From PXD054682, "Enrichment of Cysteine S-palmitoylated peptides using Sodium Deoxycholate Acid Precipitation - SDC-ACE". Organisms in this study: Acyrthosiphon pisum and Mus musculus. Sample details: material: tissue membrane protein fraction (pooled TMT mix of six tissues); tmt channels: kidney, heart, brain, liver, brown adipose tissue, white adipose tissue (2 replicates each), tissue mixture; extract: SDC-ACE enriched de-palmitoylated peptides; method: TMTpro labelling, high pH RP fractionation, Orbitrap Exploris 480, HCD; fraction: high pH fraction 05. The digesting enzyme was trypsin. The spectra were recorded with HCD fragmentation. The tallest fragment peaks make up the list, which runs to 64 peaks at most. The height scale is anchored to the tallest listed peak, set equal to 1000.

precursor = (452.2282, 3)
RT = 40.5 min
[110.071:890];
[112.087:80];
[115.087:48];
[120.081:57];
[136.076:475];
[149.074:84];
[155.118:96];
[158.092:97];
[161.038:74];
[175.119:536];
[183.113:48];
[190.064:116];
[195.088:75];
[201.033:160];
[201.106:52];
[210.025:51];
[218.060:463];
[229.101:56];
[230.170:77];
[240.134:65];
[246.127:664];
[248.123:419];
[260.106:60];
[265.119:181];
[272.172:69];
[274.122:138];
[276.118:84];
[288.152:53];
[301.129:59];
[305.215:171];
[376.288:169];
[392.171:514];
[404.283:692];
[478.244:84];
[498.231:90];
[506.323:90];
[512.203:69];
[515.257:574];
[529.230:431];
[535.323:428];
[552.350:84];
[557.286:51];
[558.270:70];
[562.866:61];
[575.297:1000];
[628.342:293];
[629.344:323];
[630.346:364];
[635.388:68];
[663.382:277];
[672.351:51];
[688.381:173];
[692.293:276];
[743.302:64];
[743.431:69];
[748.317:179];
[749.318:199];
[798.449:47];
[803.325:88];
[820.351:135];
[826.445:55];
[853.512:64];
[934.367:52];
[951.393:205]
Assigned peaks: 175.119 is y_1, 392.171 is y_3, 529.230 is y_4, 265.119 is y_4^2, 692.293 is y_5, 820.351 is y_6, 274.122 is y_6^3, 951.393 is y_7, 404.283 is b_1, 535.323 is b_2, 663.382 is b_3, 826.445 is b_4, 158.092 is y_1-17, 512.203 is y_4-17, 803.325 is y_6-17, 934.367 is y_7-17, 376.288 is a_1, 635.388 is a_3, 798.449 is a_4, 190.064 is internal-GC[+57.0215]-28, 195.088 is internal-HG, 218.060 is internal-GC[+57.0215], 260.106 is internal-MQ, 301.129 is internal-YH, 110.071 is imm H, 112.087 is imm R-17, 136.076 is imm Y, 305.215 is intact tag
Candidates, best first:
1. [+304.2071]-VMQYHGC[+57.0215]R | 0.99
Mods: a TMTpro tag on the N-terminus and carbamidomethylation on C7 | Chemical formula: C51[13C]7H92N16[15N]2O15S2 | Calculated monoisotopic mass: 1353.6607 Da | Protein: Exosome complex component 10 (Exosc10, P56960)